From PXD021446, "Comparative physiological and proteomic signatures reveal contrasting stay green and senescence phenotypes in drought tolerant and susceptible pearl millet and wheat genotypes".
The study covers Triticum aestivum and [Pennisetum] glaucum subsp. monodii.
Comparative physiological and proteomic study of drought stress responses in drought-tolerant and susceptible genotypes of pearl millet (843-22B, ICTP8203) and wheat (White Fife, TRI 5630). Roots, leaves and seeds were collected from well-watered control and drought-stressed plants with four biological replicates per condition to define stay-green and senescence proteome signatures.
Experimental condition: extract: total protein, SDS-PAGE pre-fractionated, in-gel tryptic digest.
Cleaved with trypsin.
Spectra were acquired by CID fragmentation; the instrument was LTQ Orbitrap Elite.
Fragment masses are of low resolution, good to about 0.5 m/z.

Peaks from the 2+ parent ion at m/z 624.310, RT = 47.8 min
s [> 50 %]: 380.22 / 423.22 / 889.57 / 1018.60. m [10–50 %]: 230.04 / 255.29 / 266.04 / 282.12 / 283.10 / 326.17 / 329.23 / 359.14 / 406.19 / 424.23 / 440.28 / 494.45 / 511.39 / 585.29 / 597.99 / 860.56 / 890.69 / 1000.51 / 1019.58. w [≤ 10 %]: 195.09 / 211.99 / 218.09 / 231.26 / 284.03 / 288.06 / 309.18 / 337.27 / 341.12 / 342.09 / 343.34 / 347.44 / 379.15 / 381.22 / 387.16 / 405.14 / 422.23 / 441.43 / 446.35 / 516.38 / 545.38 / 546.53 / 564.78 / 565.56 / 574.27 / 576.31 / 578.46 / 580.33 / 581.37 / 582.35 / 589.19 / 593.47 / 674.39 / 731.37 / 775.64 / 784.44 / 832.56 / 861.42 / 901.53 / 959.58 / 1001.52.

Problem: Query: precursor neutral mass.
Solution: 1246.605 Da, calculated as (m/z − 1.00728) × 2.

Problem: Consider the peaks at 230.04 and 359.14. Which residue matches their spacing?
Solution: A gap of 129.10 fits glutamate (E), residue mass 129.04.

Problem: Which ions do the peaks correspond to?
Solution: {"y2": 218.09, "b2": 230.04, "y3-H2O": 329.23, "y3": 347.44, "b3": 359.14, "y4": 446.35, "y5": 545.38, "y5 M+1": 546.53, "b6": 574.27, "y6": 674.39, "y7": 775.64, "b8-H2O": 784.44, "y8": 832.56, "y9": 889.57, "y9 M+1": 890.69, "b9": 901.53, "y10-H2O": 1000.51, "y10": 1018.60, "y10 M+1": 1019.58}

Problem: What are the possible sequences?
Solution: TQEGGTEVVEAK (99%)

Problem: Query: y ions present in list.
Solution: y2, y3, y4, y5, y6, y7, y8, y9 and y10.

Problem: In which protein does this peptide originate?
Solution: Malate dehydrogenase (LOC123070231, A0A9R1FFH2, Triticum aestivum), residues 233 to 244; the same sequence is also encoded elsewhere (other genes: 2).

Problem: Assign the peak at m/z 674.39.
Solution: The ion y6 accounts for m/z 674.39: the last 6 residues (EVVEAK), charge 1+.

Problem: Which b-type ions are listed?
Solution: b2, b3, b6 and b9.